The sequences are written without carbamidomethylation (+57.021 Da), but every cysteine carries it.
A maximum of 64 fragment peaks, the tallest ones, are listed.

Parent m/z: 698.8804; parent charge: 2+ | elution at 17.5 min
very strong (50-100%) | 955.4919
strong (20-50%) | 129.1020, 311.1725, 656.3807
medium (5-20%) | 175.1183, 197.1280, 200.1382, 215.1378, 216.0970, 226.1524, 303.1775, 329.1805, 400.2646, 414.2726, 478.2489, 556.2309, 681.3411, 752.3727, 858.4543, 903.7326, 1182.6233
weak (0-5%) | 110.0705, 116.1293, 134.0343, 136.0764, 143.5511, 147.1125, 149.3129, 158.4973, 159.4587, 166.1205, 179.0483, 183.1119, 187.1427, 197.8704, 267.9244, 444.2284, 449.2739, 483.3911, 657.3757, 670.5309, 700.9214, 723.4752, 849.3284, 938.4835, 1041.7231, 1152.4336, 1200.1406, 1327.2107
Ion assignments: 175.1183 y1; 400.2646 y3; 656.3807 y5; 955.4919 y8; 478.2489 y8^2+; 1182.6233 y10; 215.1378 b2; 329.1805 b3; 197.1280 b2-18; 311.1725 b3-18; 187.1427 a2; 216.0970 internal-TN; 226.1524 internal-PK; 556.2309 internal-PSDQQ
Putative IDs:
  LTNIPSDQQPKR (0.99)
Chemical formula: C59H101N19O20 | Mass error: -0.6 ppm | Matched intensity: 59% | Backbone bonds with an ion: 6 of 11 | Measured neutral mass: 1395.746 Da

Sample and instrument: Sample conditions: run type: standard. The experiment used HCD for fragmentation. Material: synthetic peptides.